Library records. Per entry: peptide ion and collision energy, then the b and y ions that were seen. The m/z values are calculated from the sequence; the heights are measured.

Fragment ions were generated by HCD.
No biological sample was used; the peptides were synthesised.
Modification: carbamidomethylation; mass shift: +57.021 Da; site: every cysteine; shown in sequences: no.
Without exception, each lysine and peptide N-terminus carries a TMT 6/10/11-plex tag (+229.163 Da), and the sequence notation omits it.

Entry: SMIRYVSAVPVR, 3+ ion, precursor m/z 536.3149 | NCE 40
[175.12, 1000] = y1
[274.19, 40] = y2
[317.20, 100] = b1
[359.22, 230] = b4(2+)
[371.24, 230] = y3
[448.24, 270] = b2
[470.31, 70] = y4
[533.80, 160] = b7(2+)
[541.35, 140] = y5
[561.33, 120] = b3
[569.32, 500] = b8(2+)
[618.85, 510] = b9(2+)
[628.38, 420] = y6
[645.87, 70] = y11(2+)
[667.38, 90] = b10(2+)
[716.91, 110] = b11(2+)
[890.51, 160] = y8
[1137.63, 40] = b8

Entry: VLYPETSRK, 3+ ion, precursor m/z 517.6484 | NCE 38
[266.69, 30] = y2(2+)
[310.21, 90] = y3(2+)
[329.24, 480] = b1
[360.73, 730] = y4(2+)
[376.28, 760] = y1
[425.25, 20] = y5(2+)
[442.32, 730] = b2
[473.78, 360] = y6(2+)
[555.31, 290] = y7(2+)
[588.33, 110] = b8(2+)
[605.39, 1000] = b3
[611.85, 490] = y8(2+)
[720.46, 40] = y4
[831.48, 260] = b5
[849.50, 20] = y5
[932.53, 30] = b6
[946.55, 250] = y6
[1109.62, 60] = y7
[1222.70, 40] = y8

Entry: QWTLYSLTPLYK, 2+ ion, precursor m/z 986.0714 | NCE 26
[358.23, 500] = b1
[376.28, 250] = y1
[544.31, 250] = b2
[645.36, 250] = b3
[749.48, 1000] = y4
[758.44, 500] = b4
[850.52, 500] = y5
[921.50, 500] = b5
[1008.54, 250] = b6
[1050.64, 500] = y7
[1121.62, 250] = b7
[1213.70, 500] = y8
[1222.67, 750] = b8

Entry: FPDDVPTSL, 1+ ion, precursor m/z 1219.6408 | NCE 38
[219.13, 30] = y2
[320.18, 20] = y3
[377.24, 490] = b1
[417.23, 90] = y4
[474.29, 20] = b2
[589.32, 180] = b3
[704.35, 1000] = b4
[803.41, 70] = b5

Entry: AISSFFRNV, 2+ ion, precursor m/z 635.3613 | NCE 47
[118.09, 60] = y1
[232.13, 100] = y2
[268.15, 50] = y4(2+)
[301.21, 1000] = b1
[388.23, 70] = y3
[414.29, 430] = b2
[501.32, 450] = b3
[519.80, 50] = b7(2+)
[535.30, 50] = y4
[576.82, 10] = b8(2+)
[588.36, 740] = b4
[682.37, 30] = y5
[735.42, 220] = b5
[769.40, 30] = y6
[856.43, 40] = y7
[882.49, 70] = b6
[969.52, 20] = y8

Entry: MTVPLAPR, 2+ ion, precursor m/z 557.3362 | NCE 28
[175.12, 320] = y1
[272.17, 307] = y2
[343.21, 80] = y3
[361.21, 520] = b1
[462.26, 253] = b2
[553.35, 640] = y5
[561.33, 1000] = b3
[652.41, 147] = y6
[753.46, 427] = y7
[771.46, 347] = b5
[842.50, 800] = b6
[939.55, 53] = b7

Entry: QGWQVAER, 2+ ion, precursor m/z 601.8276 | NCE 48
[175.12, 1000] = y1
[301.67, 30] = y5(2+)
[304.16, 80] = y2
[358.23, 380] = b1
[375.20, 130] = y3
[415.25, 560] = b2
[474.27, 100] = y4
[601.33, 500] = b3
[602.33, 210] = y5
[729.39, 560] = b4
[788.40, 40] = y6
[828.46, 80] = b5
[845.43, 110] = y7

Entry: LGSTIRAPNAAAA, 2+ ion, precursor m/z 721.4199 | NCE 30
[161.09, 60] = y2
[343.25, 420] = b1
[400.28, 70] = b2
[429.27, 120] = b6(2+)
[464.79, 90] = b7(2+)
[487.31, 80] = b3
[514.26, 80] = y6
[570.34, 150] = b9(2+)
[585.30, 40] = y7
[588.36, 70] = b4
[605.86, 230] = b10(2+)
[641.38, 870] = b11(2+)
[676.90, 1000] = b12(2+)
[701.44, 100] = b5
[857.54, 70] = b6
[955.53, 60] = y10
[1042.56, 50] = y11
[1099.59, 320] = y12

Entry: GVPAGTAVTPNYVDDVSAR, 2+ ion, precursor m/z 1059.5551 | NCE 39
[175.12, 230] = y1
[246.16, 40] = y2
[287.19, 900] = b1
[333.19, 80] = y3
[386.26, 1000] = b2
[432.26, 730] = y4
[483.31, 30] = b3
[547.28, 620] = y5
[554.35, 90] = b4
[611.37, 100] = b5
[662.31, 70] = y6
[712.42, 150] = b6
[761.38, 40] = y7
[783.46, 180] = b7
[882.52, 200] = b8
[924.44, 50] = y8
[983.57, 180] = b9
[1038.49, 30] = y9
[1135.54, 290] = y10
[1236.59, 140] = y11
[1335.65, 70] = y12
[1406.69, 80] = y13
[1507.74, 40] = y14
[1564.76, 50] = y15
[1635.80, 20] = y16
[1732.85, 190] = y17

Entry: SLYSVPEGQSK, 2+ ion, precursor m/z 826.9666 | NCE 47
[317.20, 1000] = b1
[376.28, 170] = y1
[430.29, 680] = b2
[463.31, 180] = y2
[591.37, 30] = y3
[593.35, 460] = b3
[648.39, 100] = y4
[680.38, 320] = b4
[777.43, 30] = y5
[779.45, 30] = b5
[874.48, 120] = y6